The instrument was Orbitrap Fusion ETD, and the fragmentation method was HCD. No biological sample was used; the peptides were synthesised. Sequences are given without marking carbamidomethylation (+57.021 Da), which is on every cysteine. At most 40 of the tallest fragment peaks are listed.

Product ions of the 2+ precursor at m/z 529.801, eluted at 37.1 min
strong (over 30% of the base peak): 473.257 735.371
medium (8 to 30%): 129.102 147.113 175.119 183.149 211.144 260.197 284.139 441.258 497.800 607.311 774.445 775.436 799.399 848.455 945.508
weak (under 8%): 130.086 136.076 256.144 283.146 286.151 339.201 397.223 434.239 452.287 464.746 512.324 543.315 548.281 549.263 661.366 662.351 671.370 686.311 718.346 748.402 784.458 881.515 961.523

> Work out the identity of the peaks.
147.113: y1
260.197: y2
607.311: y5
735.371: y6
848.455: y7
945.508: y8
473.257: y8²⁺
211.144: b2
452.287: b4
799.399: b7
129.102: y1-H2O
130.086: y1-NH3
543.315: y5-CH4SO
671.370: y6-CH4SO
718.346: y6-NH3
784.458: y7-CH4SO
881.515: y8-CH4SO
441.258: y8-CH4SO²⁺
464.746: y8-NH3²⁺
183.149: a2
497.800: precursor-CH4SO²⁺
339.201: int. PIQ
686.311: int. PIQAM[Oxidation]E

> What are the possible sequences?
LPIQAM[Oxidation]EIK (almost certain, 99%)